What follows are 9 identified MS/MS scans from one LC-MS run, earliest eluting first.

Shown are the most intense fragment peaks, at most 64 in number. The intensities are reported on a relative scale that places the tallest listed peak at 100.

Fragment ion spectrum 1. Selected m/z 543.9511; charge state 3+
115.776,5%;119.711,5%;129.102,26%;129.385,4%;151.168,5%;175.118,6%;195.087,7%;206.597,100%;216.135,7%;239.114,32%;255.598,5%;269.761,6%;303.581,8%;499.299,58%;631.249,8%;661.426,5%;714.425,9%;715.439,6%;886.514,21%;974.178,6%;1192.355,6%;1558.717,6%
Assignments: 175.118: y1; 499.299: y4; 714.425: y6; 886.514: y8; 239.114: b2; 631.249: b6
Best hit: THGTM[Oxidation]SLTASKPVQR, 90%
Calculated mass: 1628.8304 Da | Bonds covered: 6 of 14 | Taxon: Pyrococcus furiosus

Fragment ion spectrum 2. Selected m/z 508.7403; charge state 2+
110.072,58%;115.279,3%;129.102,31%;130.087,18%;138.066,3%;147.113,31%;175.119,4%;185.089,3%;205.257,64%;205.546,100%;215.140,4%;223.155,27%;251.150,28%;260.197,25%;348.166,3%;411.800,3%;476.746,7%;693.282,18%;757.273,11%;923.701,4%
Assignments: 147.113: y1; 260.197: y2; 251.150: b2; 757.273: b6; 129.102: y1-18; 130.087: y1-17; 348.166: b3-18; 693.282: b6-64; 223.155: a2; 110.072: imm H
Best hit: HLDM[Oxidation]EDLK, 90%
Calculated mass: 1015.4644 Da | Bonds covered: 3 of 7 | Taxon: Pyrococcus furiosus

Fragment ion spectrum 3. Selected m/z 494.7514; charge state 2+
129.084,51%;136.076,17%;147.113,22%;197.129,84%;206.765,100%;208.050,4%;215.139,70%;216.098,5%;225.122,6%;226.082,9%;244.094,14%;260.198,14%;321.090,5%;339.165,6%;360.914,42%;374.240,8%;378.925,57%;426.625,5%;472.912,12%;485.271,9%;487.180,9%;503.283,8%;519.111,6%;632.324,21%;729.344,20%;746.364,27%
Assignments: 147.113: y1; 260.198: y2; 374.240: y3; 503.283: y4; 632.324: y5; 746.364: y6; 485.271: y4-18; 729.344: y6-17; 225.122: b2-18; 339.165: b3-18; 215.139: a2; 487.180: int. NEEN
Best hit: EINEENLK, 99%
Calculated mass: 987.4873 Da | Bonds covered: 6 of 7 | Taxon: Pyrococcus furiosus

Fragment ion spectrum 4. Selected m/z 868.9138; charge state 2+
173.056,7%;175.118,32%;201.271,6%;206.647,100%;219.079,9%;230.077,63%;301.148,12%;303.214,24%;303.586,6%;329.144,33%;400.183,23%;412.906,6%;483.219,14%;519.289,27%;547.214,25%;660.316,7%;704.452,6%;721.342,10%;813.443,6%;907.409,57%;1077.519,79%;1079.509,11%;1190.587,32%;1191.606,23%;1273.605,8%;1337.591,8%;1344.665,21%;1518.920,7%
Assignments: 175.118: y1; 303.214: y2; 519.289: y4; 721.342: y6; 907.409: y8; 1077.519: y10; 1190.587: y11; 173.056: b2; 230.077: b3; 329.144: b4; 400.183: b5; 547.214: b6; 660.316: y12-18(2+); 1344.665: y13-64; 483.219: b6-64; 301.148: a4; 219.079: int. AM[Oxidation]
Best hit: DGGVAM[Oxidation]IGIGESDSEKR, 99%
Calculated mass: 1735.8047 Da | Bonds covered: 11 of 16 | Taxon: Pyrococcus furiosus

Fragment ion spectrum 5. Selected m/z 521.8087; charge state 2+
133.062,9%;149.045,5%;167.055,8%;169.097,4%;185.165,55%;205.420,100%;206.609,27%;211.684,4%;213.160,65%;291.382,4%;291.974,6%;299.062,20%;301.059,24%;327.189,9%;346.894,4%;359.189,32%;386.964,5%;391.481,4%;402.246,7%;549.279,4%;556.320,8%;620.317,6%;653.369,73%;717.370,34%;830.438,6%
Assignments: 402.246: y4; 549.279: y5; 620.317: y6; 717.370: y7; 359.189: y7(2+); 213.160: b2; 556.320: y6-64; 653.369: y7-64; 327.189: y7-64(2+); 185.165: a2
Best hit: VLIPAM[Oxidation]AVGR, 99%
Calculated mass: 1041.6005 Da | Bonds covered: 5 of 9 | Taxon: Pyrococcus furiosus

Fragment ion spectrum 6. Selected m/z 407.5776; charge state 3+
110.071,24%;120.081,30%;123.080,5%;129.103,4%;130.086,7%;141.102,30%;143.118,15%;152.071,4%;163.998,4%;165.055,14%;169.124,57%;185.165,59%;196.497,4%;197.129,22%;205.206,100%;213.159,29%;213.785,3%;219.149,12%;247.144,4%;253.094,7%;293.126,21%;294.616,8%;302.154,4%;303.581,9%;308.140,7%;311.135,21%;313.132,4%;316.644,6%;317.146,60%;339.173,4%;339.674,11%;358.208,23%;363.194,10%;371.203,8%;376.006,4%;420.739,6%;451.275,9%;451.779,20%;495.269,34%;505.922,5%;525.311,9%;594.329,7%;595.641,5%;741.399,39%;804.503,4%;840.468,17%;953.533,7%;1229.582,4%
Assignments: 358.208: y4; 495.269: y5; 594.329: y6; 741.399: y7; 371.203: y7(2+); 840.468: y8; 420.739: y8(2+); 129.103: y1-18; 130.086: y1-17; 141.102: a2; 110.071: imm H; 120.081: imm F
Best hit: APVIVFVHGGPK, 90%
Calculated mass: 1219.7077 Da | Bonds covered: 5 of 11 | Taxon: Pyrococcus furiosus

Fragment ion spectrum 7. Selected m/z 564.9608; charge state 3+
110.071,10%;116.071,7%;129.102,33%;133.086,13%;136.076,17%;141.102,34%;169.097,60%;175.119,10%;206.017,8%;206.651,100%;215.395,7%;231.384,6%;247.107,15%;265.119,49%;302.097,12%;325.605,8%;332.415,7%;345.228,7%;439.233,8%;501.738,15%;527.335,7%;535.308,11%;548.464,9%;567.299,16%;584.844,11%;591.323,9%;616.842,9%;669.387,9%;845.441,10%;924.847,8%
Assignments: 175.119: y1; 345.228: y3; 591.323: y5; 567.299: y10(2+); 616.842: y11(2+); 265.119: a2; 302.097: int. GED; 136.076: imm Y
Best hit: EYPAVGEDIKVM[Oxidation]GLR, 90%
Calculated mass: 1691.8553 Da | Bonds covered: 5 of 14 | Taxon: Pyrococcus furiosus

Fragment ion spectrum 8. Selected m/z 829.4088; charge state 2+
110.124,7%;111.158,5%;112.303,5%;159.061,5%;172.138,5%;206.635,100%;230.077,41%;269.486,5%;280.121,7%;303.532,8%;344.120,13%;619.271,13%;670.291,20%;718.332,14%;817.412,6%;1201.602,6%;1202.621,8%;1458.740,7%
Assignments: 619.271: y5; 718.332: y6; 817.412: y7; 1201.602: y11; 230.077: b2; 344.120: b3
Best hit: DNNIDGLVVVDENNK, 90%
Calculated mass: 1656.7955 Da | Bonds covered: 6 of 14 | Taxon: Pyrococcus furiosus

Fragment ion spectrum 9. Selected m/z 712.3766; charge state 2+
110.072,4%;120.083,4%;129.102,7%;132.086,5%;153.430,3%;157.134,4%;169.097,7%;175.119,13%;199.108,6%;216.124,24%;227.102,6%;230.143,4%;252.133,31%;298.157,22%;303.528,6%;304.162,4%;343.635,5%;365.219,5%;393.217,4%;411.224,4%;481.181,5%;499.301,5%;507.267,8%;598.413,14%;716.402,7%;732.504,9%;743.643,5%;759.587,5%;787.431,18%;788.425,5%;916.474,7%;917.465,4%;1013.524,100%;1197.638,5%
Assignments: 175.119: y1; 304.162: y2; 716.402: y6; 787.431: y7; 916.474: y8; 1013.524: y9; 507.267: y9(2+); 1197.638: y11; 227.102: b2; 411.224: b4; 393.217: b4-18; 199.108: a2; 169.097: int. PA
Best hit: EPALPEAGEIIER, 99%
Calculated mass: 1422.7355 Da | Bonds covered: 7 of 12 | Taxon: Pyrococcus furiosus

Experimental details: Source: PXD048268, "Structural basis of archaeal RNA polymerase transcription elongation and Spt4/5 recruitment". organism=Pyrococcus furiosus. Recorded for this sample: strain: HisOnly; material: His-tag affinity eluate from cell lysate; genotype: plasmid expressing 6xHis-tag only; treatment: pulldown bait: His-tag only (control); time: 12 hours growth; medium: half-strength SME with yeast extract, peptone, pyruvate; setting: 95 °C, anaerobic. Enzyme used for proteolysis: trypsin. Note that the instrument was Q Exactive HF.